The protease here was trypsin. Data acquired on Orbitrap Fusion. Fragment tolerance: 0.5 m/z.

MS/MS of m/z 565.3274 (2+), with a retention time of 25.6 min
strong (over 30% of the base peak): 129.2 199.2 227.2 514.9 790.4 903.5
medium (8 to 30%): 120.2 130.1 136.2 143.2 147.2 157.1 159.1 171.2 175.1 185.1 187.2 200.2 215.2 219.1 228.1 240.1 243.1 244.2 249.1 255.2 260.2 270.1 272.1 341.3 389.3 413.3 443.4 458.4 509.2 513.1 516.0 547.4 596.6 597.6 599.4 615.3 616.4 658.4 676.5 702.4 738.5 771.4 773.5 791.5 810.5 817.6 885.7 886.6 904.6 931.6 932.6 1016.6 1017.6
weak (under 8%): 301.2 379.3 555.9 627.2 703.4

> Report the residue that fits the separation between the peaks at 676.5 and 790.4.
Between the peaks lies a gap of 113.9, matching asparagine (N), for which the residue mass is 114.0.

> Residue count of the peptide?
The peptide is 10 residues long.

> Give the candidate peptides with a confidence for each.
ILINEGTEIK, 0.99

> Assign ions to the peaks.
147.2	y1 +K
260.2	y2 +I
389.3	y3 +E
547.4	y5 +GT
676.5	y6 +E
790.4	y7 +N
903.5	y8 +I
1016.6	y9 +L
227.2	b2 +IL
129.2	y1-H2O
658.4	y6-H2O
199.2	a2
791.5	y7+i
904.6	y8+i
1017.6	y9+i